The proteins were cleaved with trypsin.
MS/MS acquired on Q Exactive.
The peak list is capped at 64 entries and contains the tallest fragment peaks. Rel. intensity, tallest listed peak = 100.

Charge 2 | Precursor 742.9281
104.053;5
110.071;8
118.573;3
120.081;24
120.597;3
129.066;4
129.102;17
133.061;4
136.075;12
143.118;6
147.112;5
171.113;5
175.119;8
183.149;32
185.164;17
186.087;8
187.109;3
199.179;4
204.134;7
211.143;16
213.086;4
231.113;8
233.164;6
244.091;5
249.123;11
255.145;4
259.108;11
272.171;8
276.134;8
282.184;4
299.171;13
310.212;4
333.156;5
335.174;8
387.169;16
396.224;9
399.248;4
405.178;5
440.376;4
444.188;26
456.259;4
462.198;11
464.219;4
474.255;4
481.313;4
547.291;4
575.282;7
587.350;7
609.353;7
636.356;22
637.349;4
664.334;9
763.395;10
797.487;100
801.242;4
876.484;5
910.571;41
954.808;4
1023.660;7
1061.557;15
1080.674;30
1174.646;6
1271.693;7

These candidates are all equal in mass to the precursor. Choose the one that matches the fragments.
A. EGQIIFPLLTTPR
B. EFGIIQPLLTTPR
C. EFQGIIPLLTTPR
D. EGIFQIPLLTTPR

Best fit: C
Ion matches (b and y): 5 for A, 5 for B, 11 for C and 7 for D.

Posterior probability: 99%
Fragment annotation: 120.081 imm. F, 143.118 int(GI-CO), 171.113 int(GI), 175.119 y1, 183.149 int(IP-CO), 186.087 int(QG), 211.143 int(IP), 249.123 a2, 255.145 y2-NH3, 259.108 b2-H2O, 272.171 y2, 276.134 int(FQ), 299.171 int(QGI), 333.156 int(FQG), 387.169 b3-H2O, 399.248 y7++, 405.178 b3, 444.188 b4-H2O, 456.259 y4-H2O, 462.198 b4, 547.291 a5, 575.282 b5, 587.350 y5, 797.487 y7, 910.571 y8, 1023.660 y9, 1080.674 y10
Likely interfering peptide: LVPLGQLVSLEMGK (2+, m/z 742.43): 147.112 y1, 204.134 y2, 310.212 b3, 335.174 y3, 464.219 y4, 664.334 y6, 876.484 y8, 1174.646 y11, 1271.693 y12